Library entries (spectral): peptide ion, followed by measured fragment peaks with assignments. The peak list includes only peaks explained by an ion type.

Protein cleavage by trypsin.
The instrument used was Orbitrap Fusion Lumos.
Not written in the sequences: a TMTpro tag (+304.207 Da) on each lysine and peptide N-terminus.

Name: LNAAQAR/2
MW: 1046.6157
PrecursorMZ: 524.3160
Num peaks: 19
158.0923 22 y1-NH3
175.1189 94 y1
229.1291 19 y2-NH3
246.1558 11 y2
305.2140 34 cleaved tag
357.1875 18 y3-NH3
374.2151 10 y3
390.3037 13 a1
418.2989 35 b1
445.2511 24 y4
515.8029 15 prec-NH3^2
516.2894 28 y5
532.3427 59 b2
575.3844 18 a3
603.3781 100 b3
613.3038 18 y6-NH3
630.3307 43 y6
674.4155 90 b4
802.4725 45 b5
Confidence in the match: 99%